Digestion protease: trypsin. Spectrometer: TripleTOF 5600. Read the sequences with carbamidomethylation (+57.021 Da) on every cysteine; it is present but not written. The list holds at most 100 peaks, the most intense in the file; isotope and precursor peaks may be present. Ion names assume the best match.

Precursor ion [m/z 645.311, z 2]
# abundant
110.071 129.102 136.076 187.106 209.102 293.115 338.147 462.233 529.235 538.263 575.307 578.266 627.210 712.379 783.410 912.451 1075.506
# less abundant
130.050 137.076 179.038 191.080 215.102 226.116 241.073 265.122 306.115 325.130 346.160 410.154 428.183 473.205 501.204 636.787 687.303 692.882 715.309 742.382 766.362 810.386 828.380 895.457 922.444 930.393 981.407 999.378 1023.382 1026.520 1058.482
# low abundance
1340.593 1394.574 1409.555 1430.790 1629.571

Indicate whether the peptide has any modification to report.
Modifications to report: none.

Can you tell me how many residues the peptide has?
Number of residues: 11.

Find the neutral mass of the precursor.
In daltons, 1288.607, from (m/z − 1.00728) × 2.

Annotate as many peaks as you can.
462.233 -> y4, 575.307 -> y5, 712.379 -> y6, 783.410 -> y7, 912.451 -> y8, 1075.506 -> y9, 538.263 -> y9++, 215.102 -> b2, 715.309 -> b6, 828.380 -> b7, 129.102 -> y1-H2O, 1058.482 -> y9-NH3, 810.386 -> b7-H2O, 187.106 -> a2, 636.787 -> prec-NH3++, 209.102 -> int(AH), 293.115 -> int(YE), 338.147 -> int(EAH), 110.071 -> immonium H, 136.076 -> immonium Y

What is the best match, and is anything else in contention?
1. DVYEAHLSNNK (0.99)

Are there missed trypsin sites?
There are none.